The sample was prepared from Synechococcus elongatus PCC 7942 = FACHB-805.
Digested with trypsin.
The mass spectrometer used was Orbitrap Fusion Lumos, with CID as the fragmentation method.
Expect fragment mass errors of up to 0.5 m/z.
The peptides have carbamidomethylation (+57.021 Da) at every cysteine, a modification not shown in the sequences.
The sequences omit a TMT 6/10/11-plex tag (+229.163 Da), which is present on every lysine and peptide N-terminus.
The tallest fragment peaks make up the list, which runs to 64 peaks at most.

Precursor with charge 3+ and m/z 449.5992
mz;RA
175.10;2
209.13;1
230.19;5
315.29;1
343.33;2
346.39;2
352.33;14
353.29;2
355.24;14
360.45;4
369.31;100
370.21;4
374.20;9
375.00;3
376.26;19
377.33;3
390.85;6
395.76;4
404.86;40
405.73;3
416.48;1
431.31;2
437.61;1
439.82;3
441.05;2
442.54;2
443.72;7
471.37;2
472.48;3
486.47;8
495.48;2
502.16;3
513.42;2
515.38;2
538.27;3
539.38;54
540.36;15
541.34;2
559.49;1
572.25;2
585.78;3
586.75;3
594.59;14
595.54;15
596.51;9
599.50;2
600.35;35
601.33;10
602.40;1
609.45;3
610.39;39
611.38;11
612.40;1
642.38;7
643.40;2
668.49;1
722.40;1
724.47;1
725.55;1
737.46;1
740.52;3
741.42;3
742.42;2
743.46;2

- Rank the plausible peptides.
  {"ALGEHAYK": 0.99}

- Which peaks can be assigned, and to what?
  369.31 is b5(2+) | 374.20 is y4(2+) | 376.26 is y1 | 377.33 is y1 isotope | 404.86 is b6(2+) | 486.47 is b7(2+) | 539.38 is y2 | 540.36 is y2 isotope | 600.35 is b4 | 601.33 is b4 isotope | 610.39 is y3 | 611.38 is y3 isotope

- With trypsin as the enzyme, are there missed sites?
  Zero missed sites.